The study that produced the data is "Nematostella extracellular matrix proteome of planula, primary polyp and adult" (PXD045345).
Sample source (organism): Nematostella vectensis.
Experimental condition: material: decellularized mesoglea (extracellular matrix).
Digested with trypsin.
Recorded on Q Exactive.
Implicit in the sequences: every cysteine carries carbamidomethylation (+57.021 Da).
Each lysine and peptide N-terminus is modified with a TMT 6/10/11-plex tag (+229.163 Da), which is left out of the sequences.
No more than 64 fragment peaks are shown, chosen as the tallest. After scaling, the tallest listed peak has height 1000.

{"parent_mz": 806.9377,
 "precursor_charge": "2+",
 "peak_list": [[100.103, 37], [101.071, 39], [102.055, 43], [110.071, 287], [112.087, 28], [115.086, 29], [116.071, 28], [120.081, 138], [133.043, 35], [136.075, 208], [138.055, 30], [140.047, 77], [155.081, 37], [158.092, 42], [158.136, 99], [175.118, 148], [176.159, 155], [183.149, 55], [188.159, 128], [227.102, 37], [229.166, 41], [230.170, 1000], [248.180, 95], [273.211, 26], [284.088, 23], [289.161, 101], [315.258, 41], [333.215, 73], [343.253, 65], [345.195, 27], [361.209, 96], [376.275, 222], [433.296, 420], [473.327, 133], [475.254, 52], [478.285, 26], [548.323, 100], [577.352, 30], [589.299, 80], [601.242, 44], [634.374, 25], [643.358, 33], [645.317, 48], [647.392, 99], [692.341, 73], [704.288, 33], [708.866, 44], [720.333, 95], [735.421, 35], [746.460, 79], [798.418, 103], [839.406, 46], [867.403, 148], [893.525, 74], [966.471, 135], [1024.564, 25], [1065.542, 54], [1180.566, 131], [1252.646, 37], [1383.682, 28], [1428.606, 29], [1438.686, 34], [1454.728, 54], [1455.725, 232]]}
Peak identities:
ion	m/z
y1 +K	376.28
y2 +G	433.30
y3 +D	548.32
y4 +V	647.39
y5 +V	746.46
y6 +F	893.53
y7 +M	1024.56
y9 +NN	1252.65
b1 +M	361.21
b2 +N	475.25
b3 +N	589.30
b4 +M	720.33
b5 +F	867.40
b6 +V	966.47
b7 +V	1065.54
b8 +D	1180.57
a1	333.22
a4	692.34
a5	839.41
parent-NH3^2	798.42
immonium F	120.08
tag ion	230.17
Candidates:
1. MNNMFVVDGK (confident)
Mods: only the fixed ones
Formula: C65[13C]8H119N15[15N]2O19S2
Calculated monoisotopic mass: 1611.8519 Da
Mass error: +5.6 ppm
Share of listed intensity explained: 54%